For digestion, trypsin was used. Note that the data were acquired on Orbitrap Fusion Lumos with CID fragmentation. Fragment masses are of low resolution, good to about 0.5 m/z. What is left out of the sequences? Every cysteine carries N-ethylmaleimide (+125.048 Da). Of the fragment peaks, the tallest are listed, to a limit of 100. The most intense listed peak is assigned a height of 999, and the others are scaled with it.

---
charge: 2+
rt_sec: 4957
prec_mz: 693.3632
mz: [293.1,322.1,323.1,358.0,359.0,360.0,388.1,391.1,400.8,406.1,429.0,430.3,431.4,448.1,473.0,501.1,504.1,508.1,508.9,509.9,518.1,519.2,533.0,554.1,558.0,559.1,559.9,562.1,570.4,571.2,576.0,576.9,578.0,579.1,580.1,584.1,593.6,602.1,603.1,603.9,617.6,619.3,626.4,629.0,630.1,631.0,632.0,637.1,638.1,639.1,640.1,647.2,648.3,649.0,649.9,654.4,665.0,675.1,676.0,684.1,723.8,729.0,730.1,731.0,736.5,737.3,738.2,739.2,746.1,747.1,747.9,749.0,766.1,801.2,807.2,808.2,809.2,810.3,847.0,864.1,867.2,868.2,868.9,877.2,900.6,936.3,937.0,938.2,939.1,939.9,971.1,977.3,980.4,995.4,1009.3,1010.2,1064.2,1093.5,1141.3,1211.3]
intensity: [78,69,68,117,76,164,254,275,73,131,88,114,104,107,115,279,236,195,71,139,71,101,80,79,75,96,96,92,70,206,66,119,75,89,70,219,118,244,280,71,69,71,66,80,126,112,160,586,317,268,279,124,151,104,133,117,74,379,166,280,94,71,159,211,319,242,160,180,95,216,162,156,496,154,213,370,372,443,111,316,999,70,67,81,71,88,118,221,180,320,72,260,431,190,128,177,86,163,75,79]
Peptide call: EYIITYVIDEK
Confidence: 99%
Alternative assignments: -
Elemental formula: C65H100N12O21
Share of listed intensity explained: 26%
Backbone bonds with an ion: 7 of 10
Peak annotations: 388.1 = b3-H2O | 391.1 = y3 | 406.1 = b3 | 501.1 = b4-H2O | 504.1 = y4 | 519.2 = b4 | 602.1 = b5-H2O | 603.1 = y5 | 766.1 = y6 | 867.2 = y7 | 868.2 = y7 M+1 | 977.3 = b8-H2O | 980.4 = y8 | 995.4 = b8 | 1093.5 = y9